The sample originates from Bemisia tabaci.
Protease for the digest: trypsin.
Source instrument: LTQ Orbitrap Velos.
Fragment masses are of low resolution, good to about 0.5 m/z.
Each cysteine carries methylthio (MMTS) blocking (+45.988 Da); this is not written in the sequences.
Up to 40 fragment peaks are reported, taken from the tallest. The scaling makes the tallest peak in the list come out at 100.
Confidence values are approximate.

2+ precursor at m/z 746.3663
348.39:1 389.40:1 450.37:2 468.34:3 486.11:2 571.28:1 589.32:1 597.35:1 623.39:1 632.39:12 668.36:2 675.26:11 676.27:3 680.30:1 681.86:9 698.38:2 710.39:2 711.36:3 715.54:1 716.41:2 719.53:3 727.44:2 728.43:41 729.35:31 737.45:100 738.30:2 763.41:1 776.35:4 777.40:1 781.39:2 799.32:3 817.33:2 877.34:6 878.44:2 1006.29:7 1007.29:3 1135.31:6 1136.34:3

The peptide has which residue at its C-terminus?
That is lysine (K).

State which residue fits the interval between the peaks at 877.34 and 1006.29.
Gap of 128.95 observed, consistent with residue mass 129.04 for glutamate (E).

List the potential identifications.
  EVKEETTPTENSK (90%)

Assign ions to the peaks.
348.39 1 none
389.40 1 none
450.37 2 none
468.34 3 b4-H2O+
486.11 2 b4+
571.28 1 none
589.32 1 none
597.35 1 none
623.39 1 none
632.39 12 y11++
668.36 2 none
675.26 11 y6+
676.27 3 y6+ M+1
680.30 1 none
681.86 9 y12++
698.38 2 b6-H2O+
710.39 2 none
711.36 3 none
715.54 1 none
716.41 2 none
719.53 3 none
727.44 2 none
728.43 41 none
729.35 31 none
737.45 100 p-H2O++
738.30 2 none
763.41 1 none
776.35 4 y7+
777.40 1 y7+ M+1
781.39 2 none
799.32 3 b7-H2O+
817.33 2 b7+
877.34 6 y8+
878.44 2 y8+ M+1
1006.29 7 y9+
1007.29 3 y9+ M+1
1135.31 6 y10+
1136.34 3 y10+ M+1

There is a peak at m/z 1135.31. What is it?
Peak at m/z 1135.31, assigned y10+: the last 10 residues (EETTPTENSK), charge 1+.

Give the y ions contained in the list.
y6, y7, y8, y9, y10, y11 and y12.

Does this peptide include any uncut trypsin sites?
n = 1; after K3.

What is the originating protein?
Thioredoxin-like fold domain-containing protein (BEMITA_LOCUS5156, A0A9P0A7T7), residues 15 to 27.